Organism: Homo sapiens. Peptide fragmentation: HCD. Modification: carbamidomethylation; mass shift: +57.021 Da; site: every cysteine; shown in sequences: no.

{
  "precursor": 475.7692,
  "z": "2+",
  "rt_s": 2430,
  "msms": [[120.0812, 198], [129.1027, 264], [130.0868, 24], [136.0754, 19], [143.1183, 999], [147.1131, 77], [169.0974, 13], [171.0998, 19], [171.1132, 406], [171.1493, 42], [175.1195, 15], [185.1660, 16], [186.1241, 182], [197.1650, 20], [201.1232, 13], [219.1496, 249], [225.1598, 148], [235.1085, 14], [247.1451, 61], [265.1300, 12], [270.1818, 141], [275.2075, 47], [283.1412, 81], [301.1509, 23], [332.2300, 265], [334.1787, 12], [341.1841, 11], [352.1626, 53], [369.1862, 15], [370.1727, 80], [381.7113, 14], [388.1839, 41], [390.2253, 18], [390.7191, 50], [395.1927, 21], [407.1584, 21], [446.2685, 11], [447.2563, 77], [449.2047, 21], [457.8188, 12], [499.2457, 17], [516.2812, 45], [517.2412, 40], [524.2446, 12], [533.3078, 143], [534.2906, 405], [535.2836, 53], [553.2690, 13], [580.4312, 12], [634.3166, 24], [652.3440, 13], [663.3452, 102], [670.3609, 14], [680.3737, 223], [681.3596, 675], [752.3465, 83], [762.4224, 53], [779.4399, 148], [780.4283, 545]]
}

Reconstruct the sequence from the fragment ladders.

For the precursor at m/z 475.7692 in charge state 2+, the neutral mass is 949.524 Da.

y series, C-terminal residue first, counted from water plus a proton (19.018):
y1 147.1131: +128.0953 = K
y2 275.2075: +128.0944 = K
y3 332.2300: +57.0225 = G
y4 447.2563: +115.0263 = a gap consistent with D
y5 534.2906: +87.0343 = S
y6 681.3596: +147.0690 = F
y7 780.4283: +99.0687 = V
Beyond the last y ion, up to the whole peptide (MH+): 170.10 = a gap that fits A + V, or G + L/I (order open)

In the b series, reading runs from the N-terminus and begins at a proton (1.007):
b2 171.1132: +170.1059 = a gap that fits A + V, or G + L/I (order open)
b3 270.1818: +99.0686 = V

From these steps alone: <gap 170.1059>VFS<gap 115.0263>GKK.

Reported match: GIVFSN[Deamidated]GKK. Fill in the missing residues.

GI weighs 170.106, for the gap of 170.1059.
N[Deamidated] weighs 115.027, for the gap of 115.0263.
Calculated mass 949.523 Da; observed 949.524 Da.

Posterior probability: 0.99
Ion assignments: a2 = 143.1183; y6 = 681.3596; y7 = 780.4283; b2 = 171.1132; y5 = 534.2906; y3 = 332.2300; y1-H2O = 129.1027; int VF-CO = 219.1496; imm. F = 120.0812; int GK = 186.1241; b3 = 270.1818; y6-H2O = 663.3452; y4 = 447.2563; y1 = 147.1131; int VF = 247.1451; y7-H2O = 762.4224; y7²⁺ = 390.7191; y2 = 275.2075; y5-H2O = 516.2812; int SN[Deamidated]GK = 388.1839; y1-NH3 = 130.0868; int N[Deamidated]GK = 301.1509; int FSN[Deamidated]G = 407.1584; int VFSN[Deamidated] = 449.2047; y7-H2O²⁺ = 381.7113; int FS = 235.1085; int VFS = 334.1787; y6²⁺ = 341.1841